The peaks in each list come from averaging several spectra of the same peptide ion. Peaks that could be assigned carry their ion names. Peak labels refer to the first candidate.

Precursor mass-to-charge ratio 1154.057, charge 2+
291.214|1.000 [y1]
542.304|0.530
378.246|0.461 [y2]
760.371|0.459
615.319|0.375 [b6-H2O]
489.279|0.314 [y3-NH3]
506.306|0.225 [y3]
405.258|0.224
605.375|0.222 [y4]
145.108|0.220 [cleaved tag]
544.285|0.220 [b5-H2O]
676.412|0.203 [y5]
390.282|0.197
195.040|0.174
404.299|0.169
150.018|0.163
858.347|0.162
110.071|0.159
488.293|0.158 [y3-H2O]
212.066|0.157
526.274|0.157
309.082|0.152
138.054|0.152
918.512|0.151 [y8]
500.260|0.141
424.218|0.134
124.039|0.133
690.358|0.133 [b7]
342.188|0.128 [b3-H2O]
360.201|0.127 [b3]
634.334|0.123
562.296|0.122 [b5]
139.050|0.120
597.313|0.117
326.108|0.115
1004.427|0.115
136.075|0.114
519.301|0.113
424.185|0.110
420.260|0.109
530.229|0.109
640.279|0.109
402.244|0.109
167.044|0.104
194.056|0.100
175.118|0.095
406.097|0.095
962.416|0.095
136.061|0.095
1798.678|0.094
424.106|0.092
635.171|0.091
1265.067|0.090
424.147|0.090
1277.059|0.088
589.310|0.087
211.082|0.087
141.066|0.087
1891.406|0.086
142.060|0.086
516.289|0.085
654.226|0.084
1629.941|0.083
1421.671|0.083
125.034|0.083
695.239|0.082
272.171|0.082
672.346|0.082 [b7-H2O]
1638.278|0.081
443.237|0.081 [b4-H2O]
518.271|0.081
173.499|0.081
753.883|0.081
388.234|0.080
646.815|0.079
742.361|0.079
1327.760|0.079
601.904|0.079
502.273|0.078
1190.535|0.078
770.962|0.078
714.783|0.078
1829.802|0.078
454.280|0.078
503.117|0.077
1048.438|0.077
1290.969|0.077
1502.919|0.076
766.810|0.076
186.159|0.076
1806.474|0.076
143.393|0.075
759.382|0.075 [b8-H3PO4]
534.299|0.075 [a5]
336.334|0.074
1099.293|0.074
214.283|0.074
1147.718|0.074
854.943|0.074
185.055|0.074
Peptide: [iTRAQ4plex]-GASTTAGS[Phospho]TTGATTGANAVQSK[iTRAQ4plex] [75%]; alternatively [iTRAQ4plex]-GASTTAGST[Phospho]TGATTGANAVQSK[iTRAQ4plex] [15%]; alternatively [iTRAQ4plex]-GASTTAGSTT[Phospho]GATTGANAVQSK[iTRAQ4plex] [5%]
Same sequence; the site is what is uncertain.

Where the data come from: Organism of origin: Plasmodium falciparum. Peptides were fragmented with HCD.